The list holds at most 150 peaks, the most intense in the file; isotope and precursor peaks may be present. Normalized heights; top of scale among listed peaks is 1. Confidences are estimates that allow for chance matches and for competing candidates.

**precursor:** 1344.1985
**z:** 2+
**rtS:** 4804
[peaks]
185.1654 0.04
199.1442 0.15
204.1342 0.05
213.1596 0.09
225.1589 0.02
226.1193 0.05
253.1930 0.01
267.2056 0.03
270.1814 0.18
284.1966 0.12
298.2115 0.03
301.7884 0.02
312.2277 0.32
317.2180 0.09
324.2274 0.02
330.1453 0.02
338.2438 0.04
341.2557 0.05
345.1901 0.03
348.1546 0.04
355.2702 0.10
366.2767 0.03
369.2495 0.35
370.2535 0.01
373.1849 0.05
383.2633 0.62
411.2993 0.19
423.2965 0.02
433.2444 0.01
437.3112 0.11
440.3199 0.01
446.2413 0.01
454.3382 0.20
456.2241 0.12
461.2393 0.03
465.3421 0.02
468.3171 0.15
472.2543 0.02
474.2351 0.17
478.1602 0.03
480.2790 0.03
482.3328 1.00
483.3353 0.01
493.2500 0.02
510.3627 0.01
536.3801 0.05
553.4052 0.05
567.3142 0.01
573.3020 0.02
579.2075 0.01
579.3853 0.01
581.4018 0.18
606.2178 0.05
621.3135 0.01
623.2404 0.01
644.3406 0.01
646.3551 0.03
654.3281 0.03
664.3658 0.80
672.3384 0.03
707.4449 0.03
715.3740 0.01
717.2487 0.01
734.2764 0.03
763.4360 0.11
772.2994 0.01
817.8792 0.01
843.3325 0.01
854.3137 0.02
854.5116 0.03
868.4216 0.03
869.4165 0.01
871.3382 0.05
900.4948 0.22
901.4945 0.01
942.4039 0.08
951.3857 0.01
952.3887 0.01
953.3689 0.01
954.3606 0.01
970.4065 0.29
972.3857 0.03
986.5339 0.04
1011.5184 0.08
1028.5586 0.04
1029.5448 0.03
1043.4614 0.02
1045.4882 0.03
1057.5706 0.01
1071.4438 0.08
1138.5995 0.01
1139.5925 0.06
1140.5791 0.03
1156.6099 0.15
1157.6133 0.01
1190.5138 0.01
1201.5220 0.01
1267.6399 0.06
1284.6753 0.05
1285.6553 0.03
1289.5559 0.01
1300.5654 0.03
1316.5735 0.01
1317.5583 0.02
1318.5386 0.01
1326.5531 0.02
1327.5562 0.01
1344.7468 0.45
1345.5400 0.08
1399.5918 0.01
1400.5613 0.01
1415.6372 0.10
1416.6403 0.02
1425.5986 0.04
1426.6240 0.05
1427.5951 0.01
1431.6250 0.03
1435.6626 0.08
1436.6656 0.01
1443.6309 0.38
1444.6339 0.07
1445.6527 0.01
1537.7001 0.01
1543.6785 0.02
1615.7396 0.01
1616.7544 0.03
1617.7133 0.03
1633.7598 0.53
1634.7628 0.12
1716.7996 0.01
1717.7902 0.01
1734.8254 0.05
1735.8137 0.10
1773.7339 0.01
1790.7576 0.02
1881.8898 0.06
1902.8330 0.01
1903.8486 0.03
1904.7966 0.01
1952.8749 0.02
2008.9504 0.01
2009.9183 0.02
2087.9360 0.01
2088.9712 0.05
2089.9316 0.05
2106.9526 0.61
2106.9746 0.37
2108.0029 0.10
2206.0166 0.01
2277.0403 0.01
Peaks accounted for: 204.1342 -> y2 +GK; 317.2180 -> y3 +L; 480.2790 -> y4 +Y; 567.3142 -> y5 +S; 664.3658 -> y6 +P; 763.4360 -> y7 +V; 900.4948 -> y8 +H; 1028.5586 -> y9 +Q; 1156.6099 -> y10 +Q; 1284.6753 -> y11 +Q; 1435.6626 -> y12 +C[Trioxidation]; 1633.7598 -> y14 +PT; 1734.8254 -> y15 +T; 1881.8898 -> y16 +F; 2009.9183 -> y18 +GA; 2106.9746 -> y19 +P; 199.1442 -> b2 +VV; 312.2277 -> b3 +L; 411.2993 -> b4 +V; 482.3328 -> b5 +A; 581.4018 -> b6 +V; 646.3551 -> y6-H2O; 1011.5184 -> y9-NH3; 1138.5995 -> y10-H2O; 1139.5925 -> y10-NH3; 1267.6399 -> y11-NH3; 1615.7396 -> y14-H2O; 1616.7544 -> y14-NH3; 1716.7996 -> y15-H2O; 2088.9712 -> y19-H2O; 1045.4882 -> y19-NH3(2+); 1285.6553 -> y24-H2O(2+); 454.3382 -> a5; 553.4052 -> a6; 185.1654 -> VL-CO internal; 213.1596 -> VL internal; 226.1193 -> PGA internal; 270.1814 -> VAV internal; 284.1966 -> LVA internal; 330.1453 -> PSY-H2O internal; 348.1546 -> PSY internal; 373.1849 -> PGAF internal; 383.2633 -> VLVA internal; 461.2393 -> PSYL internal; 474.2351 -> PGAFT internal; 478.1602 -> PTC[Trioxidation]Q internal; 493.2500 -> QQHV internal; 606.2178 -> PTC[Trioxidation]QQ internal; 734.2764 -> PTC[Trioxidation]QQQ internal; 483.3353 -> b5+i; 901.4945 -> y8+i; 1157.6133 -> y10+i; 1436.6656 -> y12+i; 1634.7628 -> y14+i; 1717.7902 -> y15-H2O+i
Plausible peptides:
* VVLVAVPGAFTPTC[Trioxidation]QQQHVPSYLGK | high, 90%
Precursor mass error: +1.3 ppm
Explained intensity: 59%
Cleavages seen: 20 of 24
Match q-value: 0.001
Source protein: Thioredoxin peroxidase (SMACR_02880, A0A8S8ZX63)
Location: 47-71
Observed mass: 2686.382 Da

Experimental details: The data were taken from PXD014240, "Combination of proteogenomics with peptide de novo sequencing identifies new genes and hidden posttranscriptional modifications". Biological source: Sordaria macrospora. The sample: strain: R19027 (wild type); genotype: wild type; genome: PRJNA391581; material: mycelium; time: 7 days; medium: BMM liquid medium; method: trypsin digestion, pH 8. Proteins were proteolysed with trypsin.